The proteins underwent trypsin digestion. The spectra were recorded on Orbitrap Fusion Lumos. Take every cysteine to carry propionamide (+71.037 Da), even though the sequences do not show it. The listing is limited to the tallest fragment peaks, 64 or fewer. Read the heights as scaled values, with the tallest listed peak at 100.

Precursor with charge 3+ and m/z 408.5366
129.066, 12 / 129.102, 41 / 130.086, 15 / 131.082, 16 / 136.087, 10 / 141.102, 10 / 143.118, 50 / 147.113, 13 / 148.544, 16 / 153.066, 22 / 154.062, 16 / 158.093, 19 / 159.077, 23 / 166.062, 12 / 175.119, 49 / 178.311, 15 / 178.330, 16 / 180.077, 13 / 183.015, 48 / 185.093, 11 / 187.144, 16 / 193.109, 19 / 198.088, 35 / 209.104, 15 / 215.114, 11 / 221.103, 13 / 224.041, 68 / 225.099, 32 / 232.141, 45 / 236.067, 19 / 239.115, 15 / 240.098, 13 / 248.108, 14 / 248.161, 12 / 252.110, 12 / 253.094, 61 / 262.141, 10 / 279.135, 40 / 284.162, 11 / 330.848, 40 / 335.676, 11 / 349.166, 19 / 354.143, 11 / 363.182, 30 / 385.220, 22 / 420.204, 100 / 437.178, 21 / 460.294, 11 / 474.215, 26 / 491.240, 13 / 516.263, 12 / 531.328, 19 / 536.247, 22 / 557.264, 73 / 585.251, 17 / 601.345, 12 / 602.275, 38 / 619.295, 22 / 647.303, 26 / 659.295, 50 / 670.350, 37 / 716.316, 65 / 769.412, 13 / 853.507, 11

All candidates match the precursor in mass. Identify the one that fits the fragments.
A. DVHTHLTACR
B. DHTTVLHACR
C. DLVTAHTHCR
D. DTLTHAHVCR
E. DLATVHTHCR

Selected: B, DHTTVLHACR. In terms of matched b and y ions, the counts are 3 for A, 10 for B, 2 for C, 2 for D and 2 for E.

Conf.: near certain
Assignments:
y1	175.119
y2	349.166
y3	420.204
y4	557.264
y4++	279.135
y5	670.350
y5++	335.676
y6	769.412
b2	253.094
b3	354.143
y1-NH3	158.093
b4-H2O	437.178
b5-H2O	536.247
a2	225.099